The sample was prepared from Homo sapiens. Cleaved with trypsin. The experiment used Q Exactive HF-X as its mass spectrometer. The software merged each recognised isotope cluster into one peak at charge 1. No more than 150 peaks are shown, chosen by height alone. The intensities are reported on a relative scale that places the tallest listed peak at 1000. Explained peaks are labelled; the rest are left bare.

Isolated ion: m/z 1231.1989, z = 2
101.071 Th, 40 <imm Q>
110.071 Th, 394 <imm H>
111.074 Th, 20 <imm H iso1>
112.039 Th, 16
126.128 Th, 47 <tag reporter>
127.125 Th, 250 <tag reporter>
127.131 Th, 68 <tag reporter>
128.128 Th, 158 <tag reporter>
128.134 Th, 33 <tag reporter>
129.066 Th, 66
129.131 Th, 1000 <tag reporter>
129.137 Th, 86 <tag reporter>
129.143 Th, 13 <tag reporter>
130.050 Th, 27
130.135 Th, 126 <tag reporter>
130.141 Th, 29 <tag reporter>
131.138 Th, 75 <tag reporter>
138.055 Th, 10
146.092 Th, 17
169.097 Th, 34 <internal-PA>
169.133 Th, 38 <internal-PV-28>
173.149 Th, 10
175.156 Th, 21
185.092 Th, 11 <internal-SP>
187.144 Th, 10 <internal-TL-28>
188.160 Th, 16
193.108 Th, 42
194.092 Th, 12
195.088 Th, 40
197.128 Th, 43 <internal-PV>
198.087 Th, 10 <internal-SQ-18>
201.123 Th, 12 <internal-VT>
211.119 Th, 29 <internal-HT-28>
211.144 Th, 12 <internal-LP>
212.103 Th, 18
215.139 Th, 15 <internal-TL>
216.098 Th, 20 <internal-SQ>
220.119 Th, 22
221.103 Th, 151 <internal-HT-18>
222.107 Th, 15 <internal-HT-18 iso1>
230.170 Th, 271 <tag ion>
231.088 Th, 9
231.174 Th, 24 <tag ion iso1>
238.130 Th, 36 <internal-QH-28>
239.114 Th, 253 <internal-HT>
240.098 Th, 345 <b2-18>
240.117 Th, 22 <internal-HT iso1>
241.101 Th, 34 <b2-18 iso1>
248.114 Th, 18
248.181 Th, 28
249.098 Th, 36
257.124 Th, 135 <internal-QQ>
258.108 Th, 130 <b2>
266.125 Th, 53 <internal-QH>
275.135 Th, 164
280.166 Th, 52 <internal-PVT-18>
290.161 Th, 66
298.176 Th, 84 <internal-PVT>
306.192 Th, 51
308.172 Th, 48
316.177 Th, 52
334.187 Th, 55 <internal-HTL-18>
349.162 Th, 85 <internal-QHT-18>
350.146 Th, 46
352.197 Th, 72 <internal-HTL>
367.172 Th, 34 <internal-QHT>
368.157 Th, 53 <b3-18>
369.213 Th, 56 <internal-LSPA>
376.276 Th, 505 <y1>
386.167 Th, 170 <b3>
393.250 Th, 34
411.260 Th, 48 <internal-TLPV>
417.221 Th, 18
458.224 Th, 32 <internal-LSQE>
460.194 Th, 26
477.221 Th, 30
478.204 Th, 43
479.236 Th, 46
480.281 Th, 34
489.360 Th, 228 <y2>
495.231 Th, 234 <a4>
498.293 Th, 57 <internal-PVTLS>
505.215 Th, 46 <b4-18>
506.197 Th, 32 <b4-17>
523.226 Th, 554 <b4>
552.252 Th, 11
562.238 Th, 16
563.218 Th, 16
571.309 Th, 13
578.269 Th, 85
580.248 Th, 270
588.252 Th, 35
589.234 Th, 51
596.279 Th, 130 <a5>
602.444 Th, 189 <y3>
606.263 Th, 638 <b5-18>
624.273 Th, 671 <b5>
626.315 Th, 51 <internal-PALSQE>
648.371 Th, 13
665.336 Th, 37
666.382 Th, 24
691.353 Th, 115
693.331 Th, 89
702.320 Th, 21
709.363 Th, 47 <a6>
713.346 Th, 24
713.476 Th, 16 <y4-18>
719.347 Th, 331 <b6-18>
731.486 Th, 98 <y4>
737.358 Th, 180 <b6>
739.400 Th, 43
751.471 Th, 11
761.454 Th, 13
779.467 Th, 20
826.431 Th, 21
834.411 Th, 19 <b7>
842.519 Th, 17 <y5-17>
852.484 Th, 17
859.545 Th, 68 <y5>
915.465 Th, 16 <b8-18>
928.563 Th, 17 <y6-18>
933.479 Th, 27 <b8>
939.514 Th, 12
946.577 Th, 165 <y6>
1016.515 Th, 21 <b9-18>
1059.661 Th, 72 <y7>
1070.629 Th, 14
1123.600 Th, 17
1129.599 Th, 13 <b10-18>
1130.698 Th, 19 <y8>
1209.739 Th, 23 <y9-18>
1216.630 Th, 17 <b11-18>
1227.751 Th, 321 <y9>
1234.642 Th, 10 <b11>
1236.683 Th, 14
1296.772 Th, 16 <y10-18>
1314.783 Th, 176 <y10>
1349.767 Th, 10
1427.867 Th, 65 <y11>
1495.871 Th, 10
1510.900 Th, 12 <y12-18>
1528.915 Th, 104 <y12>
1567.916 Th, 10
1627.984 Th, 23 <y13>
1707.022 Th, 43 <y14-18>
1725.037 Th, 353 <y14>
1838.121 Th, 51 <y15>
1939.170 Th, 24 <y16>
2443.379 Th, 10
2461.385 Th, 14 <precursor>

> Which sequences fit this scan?
  [+42.0106]-SQQHTLPVTLSPALSQELLK[+229.1629], probability 99%

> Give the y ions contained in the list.
y1, y2, y3, y4, y5, y6, y7, y8, y9, y10, y11, y12, y13, y14, y15 and y16.

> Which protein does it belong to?
Involucrin (IVL, P07476), residues 2 to 21.

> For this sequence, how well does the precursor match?
The computed m/z is 1231.1968; the error is therefore +1.7 ppm.